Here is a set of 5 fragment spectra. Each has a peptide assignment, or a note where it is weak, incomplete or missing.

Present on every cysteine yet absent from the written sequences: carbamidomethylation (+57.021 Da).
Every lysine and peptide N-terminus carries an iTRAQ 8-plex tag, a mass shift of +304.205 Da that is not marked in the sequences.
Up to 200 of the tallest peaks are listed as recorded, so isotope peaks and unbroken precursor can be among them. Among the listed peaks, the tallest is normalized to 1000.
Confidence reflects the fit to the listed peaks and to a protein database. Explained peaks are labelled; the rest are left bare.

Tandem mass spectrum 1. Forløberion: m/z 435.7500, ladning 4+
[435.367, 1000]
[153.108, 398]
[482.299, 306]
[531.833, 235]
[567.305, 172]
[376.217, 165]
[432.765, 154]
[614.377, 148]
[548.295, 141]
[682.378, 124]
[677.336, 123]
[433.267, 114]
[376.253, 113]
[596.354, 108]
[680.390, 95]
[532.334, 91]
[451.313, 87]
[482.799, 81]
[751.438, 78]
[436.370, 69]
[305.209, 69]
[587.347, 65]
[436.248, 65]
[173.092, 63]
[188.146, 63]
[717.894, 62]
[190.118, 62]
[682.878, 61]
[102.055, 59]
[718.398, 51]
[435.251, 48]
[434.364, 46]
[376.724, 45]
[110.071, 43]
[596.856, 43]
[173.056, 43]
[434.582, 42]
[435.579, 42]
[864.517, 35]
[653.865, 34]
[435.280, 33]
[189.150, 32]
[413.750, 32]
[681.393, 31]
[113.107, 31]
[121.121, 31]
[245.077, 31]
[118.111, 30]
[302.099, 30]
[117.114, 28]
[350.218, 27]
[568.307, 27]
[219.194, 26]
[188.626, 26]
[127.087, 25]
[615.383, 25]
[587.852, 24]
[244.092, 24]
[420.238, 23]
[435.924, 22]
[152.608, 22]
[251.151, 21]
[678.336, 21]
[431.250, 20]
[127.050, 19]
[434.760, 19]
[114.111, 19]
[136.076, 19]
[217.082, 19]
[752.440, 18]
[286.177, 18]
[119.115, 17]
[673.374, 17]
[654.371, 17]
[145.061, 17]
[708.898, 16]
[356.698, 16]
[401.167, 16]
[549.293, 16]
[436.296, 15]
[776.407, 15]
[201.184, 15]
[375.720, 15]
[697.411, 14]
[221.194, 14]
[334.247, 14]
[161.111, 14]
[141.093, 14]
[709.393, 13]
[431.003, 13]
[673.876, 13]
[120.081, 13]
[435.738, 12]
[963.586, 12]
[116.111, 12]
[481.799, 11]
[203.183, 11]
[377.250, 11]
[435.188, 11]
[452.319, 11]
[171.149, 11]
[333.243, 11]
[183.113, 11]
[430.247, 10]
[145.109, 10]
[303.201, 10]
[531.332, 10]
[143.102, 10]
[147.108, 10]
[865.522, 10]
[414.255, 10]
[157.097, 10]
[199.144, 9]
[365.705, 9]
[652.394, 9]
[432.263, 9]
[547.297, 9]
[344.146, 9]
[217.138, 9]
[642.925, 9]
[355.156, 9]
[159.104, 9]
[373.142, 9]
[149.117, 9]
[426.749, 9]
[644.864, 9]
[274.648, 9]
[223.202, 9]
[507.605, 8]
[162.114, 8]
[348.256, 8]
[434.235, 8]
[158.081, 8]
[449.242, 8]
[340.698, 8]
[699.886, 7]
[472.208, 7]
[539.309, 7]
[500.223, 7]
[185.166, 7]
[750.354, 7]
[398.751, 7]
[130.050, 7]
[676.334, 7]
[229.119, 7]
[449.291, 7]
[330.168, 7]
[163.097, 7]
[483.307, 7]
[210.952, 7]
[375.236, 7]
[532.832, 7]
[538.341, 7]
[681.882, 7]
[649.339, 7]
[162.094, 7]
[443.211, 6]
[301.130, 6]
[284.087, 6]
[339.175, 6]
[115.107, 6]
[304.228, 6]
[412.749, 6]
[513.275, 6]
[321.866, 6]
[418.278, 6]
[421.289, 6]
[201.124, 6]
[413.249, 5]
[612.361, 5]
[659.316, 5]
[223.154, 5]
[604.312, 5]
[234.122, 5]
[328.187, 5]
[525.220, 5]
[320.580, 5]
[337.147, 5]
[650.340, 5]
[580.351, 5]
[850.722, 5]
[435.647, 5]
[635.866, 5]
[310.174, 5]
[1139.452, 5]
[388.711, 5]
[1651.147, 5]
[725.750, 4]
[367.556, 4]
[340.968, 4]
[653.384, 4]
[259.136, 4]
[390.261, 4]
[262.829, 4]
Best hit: no peptide assigned

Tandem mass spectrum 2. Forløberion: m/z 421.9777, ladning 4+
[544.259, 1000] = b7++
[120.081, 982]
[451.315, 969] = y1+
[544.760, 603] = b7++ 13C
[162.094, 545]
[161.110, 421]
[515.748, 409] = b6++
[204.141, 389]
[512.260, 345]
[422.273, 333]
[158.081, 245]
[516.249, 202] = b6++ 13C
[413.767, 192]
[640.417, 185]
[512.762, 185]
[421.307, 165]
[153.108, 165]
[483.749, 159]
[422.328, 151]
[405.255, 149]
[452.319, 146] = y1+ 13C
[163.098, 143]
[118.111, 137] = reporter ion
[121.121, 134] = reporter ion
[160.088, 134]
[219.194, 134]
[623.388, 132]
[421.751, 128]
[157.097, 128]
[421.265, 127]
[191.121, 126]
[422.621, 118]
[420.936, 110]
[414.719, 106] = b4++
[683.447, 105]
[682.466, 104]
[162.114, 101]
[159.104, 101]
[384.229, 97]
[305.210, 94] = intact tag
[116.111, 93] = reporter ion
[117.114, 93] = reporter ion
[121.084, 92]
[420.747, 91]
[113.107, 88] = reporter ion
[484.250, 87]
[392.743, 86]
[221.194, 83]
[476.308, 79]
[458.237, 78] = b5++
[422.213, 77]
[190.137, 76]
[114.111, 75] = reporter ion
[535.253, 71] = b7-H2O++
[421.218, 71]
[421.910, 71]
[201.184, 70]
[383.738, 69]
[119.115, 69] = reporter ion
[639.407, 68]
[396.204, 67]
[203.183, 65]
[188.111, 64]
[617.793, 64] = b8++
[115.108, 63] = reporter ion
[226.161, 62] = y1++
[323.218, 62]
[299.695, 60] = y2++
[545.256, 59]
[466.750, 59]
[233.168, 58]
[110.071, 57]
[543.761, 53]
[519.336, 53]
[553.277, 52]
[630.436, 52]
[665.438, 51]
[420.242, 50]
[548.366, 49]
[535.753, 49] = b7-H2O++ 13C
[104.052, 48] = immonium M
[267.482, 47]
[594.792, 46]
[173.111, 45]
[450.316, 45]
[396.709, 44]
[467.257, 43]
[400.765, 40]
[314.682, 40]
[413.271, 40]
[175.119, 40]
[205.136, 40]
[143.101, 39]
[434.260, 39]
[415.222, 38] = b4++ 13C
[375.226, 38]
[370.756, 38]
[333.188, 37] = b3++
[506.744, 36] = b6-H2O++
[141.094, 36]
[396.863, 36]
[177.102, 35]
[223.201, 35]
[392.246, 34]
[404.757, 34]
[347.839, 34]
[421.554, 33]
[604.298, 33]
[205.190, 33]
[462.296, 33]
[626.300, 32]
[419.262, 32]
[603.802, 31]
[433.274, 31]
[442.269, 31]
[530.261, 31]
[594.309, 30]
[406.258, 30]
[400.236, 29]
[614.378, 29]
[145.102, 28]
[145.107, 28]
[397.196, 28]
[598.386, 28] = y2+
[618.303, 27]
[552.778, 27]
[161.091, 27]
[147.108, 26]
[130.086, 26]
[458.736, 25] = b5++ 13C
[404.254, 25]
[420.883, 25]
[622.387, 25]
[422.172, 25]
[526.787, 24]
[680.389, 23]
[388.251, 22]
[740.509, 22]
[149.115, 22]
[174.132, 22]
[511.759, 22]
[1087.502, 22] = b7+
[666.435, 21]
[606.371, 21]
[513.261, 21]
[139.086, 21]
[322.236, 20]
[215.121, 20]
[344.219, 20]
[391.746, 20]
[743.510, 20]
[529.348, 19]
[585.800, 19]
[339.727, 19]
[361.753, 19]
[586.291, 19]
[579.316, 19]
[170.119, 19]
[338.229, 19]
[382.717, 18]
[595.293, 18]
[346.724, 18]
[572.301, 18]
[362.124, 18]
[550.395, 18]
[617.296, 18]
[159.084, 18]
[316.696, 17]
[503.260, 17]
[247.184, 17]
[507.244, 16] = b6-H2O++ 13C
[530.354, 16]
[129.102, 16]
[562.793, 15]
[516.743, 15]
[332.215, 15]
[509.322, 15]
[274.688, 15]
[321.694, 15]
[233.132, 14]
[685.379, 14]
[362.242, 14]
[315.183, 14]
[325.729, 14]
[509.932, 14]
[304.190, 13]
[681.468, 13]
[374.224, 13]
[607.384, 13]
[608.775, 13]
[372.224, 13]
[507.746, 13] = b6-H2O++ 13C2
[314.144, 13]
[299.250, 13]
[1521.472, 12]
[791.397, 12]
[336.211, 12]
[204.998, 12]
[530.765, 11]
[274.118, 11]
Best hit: RM[Oxidation]GYSDGFK (55%)

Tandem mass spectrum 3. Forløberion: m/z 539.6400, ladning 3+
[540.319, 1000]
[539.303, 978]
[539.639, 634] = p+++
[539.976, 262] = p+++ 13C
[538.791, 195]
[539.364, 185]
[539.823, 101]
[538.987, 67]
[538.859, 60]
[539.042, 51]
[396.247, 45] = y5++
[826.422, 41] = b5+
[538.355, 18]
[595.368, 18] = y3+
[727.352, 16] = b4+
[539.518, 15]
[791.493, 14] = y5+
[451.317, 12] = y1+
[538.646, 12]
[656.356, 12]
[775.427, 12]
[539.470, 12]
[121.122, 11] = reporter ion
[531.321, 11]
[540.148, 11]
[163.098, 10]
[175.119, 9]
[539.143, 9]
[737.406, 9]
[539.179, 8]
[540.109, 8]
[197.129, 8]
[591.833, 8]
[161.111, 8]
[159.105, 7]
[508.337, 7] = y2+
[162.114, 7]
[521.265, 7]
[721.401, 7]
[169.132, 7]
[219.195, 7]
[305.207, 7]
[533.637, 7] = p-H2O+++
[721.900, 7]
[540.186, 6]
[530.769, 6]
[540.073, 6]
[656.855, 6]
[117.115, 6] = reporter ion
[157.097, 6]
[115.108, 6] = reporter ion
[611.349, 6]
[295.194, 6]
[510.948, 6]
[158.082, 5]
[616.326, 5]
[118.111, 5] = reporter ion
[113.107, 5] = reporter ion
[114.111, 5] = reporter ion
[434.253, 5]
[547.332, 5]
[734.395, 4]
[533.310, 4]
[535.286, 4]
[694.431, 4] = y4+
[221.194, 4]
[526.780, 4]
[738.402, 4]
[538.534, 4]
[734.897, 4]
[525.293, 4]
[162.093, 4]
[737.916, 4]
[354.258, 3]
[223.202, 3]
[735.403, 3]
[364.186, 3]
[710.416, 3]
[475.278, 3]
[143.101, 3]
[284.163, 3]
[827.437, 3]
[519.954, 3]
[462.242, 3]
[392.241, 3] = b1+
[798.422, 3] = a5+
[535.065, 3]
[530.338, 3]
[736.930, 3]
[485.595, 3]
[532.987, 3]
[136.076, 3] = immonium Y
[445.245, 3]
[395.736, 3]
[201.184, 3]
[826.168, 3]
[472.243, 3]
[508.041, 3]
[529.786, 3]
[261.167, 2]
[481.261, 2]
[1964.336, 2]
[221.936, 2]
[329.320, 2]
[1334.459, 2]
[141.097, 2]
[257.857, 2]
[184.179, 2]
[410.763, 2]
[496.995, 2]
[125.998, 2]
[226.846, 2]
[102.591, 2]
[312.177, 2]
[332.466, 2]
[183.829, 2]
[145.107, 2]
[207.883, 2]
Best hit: SYDGVPVSGK (98%)

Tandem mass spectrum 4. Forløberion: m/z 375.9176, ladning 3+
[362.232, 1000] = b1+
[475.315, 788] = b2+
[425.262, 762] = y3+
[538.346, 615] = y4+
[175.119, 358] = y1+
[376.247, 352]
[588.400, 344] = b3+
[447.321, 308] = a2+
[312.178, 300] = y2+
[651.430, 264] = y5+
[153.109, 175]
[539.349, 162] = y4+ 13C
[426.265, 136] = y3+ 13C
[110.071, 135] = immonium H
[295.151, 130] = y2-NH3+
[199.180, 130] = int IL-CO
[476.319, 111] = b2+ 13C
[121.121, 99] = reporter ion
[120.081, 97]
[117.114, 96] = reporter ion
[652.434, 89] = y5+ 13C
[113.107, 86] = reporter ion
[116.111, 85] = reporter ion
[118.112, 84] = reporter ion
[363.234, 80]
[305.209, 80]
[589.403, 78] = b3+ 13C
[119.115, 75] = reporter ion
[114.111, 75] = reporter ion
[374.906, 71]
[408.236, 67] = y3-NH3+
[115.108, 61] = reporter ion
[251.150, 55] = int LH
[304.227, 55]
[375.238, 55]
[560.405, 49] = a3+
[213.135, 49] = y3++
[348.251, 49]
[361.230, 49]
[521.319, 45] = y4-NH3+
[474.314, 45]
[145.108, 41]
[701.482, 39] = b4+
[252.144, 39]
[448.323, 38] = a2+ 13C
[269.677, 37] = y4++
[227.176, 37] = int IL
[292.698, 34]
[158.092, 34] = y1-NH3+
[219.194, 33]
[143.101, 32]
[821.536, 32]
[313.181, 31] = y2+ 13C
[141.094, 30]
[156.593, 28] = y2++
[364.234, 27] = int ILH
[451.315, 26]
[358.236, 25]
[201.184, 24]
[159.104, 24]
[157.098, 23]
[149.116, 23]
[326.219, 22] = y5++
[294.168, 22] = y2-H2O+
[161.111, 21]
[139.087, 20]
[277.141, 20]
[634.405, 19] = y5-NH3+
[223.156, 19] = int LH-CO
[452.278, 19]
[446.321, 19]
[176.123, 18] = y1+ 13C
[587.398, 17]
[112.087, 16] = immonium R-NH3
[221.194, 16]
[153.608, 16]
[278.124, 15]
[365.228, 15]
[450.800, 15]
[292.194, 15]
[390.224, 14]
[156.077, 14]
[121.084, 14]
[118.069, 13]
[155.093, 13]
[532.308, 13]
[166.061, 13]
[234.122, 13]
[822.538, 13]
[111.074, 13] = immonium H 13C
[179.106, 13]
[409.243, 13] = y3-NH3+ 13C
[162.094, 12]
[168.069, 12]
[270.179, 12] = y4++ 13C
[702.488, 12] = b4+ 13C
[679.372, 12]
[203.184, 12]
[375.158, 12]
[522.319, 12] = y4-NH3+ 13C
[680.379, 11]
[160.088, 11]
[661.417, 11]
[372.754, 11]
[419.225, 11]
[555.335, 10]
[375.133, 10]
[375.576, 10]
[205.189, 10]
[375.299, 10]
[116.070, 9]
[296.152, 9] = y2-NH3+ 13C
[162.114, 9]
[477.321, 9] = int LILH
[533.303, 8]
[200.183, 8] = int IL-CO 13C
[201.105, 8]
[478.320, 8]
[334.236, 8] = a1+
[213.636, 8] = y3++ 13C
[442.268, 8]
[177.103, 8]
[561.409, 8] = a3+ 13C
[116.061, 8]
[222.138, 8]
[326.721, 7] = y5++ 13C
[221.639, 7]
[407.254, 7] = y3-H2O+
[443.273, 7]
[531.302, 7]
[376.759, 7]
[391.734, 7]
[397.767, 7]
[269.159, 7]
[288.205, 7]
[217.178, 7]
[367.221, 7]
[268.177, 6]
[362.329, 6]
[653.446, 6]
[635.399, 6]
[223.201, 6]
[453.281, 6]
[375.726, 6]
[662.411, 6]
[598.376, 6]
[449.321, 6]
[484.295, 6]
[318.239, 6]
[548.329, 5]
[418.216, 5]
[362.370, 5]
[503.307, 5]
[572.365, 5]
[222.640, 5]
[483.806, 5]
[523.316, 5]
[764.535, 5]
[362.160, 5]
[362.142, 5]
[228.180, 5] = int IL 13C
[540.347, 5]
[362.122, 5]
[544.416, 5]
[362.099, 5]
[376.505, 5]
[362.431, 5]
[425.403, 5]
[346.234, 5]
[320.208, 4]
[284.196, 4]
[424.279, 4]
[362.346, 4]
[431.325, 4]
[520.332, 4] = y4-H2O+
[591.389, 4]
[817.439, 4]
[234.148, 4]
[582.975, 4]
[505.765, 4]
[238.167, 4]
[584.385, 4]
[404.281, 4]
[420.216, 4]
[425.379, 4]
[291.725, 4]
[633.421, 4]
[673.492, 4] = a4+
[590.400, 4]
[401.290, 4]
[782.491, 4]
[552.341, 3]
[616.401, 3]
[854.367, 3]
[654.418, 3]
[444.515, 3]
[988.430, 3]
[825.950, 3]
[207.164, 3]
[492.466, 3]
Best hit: GILILHR (95%)

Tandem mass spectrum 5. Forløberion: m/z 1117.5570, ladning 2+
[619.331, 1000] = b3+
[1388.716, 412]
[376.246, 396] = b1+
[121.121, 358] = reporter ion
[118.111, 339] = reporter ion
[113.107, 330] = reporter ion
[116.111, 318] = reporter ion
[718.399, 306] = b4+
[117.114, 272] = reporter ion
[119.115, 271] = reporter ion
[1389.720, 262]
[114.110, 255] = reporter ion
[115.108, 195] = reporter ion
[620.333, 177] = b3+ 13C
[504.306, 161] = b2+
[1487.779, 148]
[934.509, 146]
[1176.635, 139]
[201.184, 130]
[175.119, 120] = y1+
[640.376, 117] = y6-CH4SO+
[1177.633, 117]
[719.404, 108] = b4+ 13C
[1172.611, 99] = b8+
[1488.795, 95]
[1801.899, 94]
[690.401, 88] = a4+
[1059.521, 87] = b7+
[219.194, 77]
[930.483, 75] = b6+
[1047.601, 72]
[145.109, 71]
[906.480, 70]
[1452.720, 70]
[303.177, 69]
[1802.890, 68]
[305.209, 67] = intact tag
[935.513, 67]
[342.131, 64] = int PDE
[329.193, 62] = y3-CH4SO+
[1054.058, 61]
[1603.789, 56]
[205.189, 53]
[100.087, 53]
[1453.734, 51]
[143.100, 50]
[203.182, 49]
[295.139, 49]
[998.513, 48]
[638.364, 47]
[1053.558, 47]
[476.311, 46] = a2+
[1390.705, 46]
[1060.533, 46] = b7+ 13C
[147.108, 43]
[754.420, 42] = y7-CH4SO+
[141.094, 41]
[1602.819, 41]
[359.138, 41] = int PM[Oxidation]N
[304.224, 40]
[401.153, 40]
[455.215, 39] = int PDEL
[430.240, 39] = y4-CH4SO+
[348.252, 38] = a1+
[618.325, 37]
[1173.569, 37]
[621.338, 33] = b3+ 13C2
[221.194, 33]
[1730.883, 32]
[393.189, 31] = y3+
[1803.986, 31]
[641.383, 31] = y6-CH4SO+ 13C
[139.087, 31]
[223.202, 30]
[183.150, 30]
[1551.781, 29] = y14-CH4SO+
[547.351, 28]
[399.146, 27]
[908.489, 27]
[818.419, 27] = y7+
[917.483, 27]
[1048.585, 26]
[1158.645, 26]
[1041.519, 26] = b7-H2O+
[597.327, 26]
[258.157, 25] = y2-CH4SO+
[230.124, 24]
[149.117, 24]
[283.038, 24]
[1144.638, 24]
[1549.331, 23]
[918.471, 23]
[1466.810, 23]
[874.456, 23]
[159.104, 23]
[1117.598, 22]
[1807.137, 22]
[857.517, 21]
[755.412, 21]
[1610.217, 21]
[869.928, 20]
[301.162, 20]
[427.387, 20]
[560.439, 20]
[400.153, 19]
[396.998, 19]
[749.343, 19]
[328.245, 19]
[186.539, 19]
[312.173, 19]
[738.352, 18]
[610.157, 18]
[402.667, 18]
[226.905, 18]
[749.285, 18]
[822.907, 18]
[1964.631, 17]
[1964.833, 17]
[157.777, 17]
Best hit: AQDVPDELPM[Oxidation]NPITAM[Oxidation]R (90%)

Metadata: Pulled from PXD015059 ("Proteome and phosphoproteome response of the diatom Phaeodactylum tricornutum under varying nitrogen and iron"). The specimen is from Phaeodactylum tricornutum. Protease: trypsin. The mass spectrometer was LTQ Orbitrap Velos.